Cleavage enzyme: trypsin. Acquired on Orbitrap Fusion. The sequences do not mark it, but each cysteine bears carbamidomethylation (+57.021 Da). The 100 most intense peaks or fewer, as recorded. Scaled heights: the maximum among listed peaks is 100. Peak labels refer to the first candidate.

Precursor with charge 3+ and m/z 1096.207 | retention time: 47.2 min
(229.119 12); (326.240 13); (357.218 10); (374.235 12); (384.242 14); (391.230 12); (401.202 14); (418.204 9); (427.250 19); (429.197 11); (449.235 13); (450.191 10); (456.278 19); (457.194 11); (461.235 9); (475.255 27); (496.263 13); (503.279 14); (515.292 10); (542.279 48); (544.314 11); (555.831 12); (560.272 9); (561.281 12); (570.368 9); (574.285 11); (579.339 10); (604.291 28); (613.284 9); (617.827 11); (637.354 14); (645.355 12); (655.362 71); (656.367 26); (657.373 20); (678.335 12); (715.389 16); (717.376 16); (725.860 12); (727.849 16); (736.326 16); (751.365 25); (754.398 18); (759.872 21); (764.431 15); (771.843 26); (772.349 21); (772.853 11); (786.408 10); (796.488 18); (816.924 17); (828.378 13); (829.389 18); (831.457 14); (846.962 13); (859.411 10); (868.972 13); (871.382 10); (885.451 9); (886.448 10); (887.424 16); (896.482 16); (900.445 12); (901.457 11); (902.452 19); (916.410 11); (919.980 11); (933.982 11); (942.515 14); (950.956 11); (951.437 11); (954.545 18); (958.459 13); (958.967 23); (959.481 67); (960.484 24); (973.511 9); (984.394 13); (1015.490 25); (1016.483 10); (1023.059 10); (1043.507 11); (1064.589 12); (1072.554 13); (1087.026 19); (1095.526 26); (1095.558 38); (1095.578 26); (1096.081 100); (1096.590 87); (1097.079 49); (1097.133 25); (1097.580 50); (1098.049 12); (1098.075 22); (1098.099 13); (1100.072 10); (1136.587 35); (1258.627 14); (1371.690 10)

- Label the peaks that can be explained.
  475.255 = y5, 604.291 = y6 +E, 717.376 = y7 +L, 902.452 = y9 +GQ, 959.481 = y10 +G, 1072.554 = y11 +I, 1258.627 = y13 +GE, 1371.690 = y14 +I, 759.872 = y15^2 +M(+15.99), 1136.587 = y22^2, 429.197 = b4, 542.279 = b5 +L, 655.362 = b6 +L, 786.408 = b7 +M, 900.445 = b8 +N, 1015.490 = b9 +D, 229.119 = y5-H2O^2, 751.365 = y15-NH3^2, 637.354 = b6-H2O, 401.202 = a4, 457.194 = internal PETE, 656.367 = b6 M+1, 657.373 = b6 M+2, 960.484 = y10 M+1

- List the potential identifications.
  EAVELLMNDPETEAIIM(+15.99)IGEIGGQLEADAAK (high, 98%)

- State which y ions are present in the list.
  y5, y6, y7, y9, y10, y11, y13, y14, y15 and y22.

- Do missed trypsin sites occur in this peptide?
  Count: 0.

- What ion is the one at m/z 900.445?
  The m/z 900.445 peak is b8, meaning the first 8 residues (EAVELLMN), charge 1+.

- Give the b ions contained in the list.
  b4, b5, b6, b7, b8 and b9.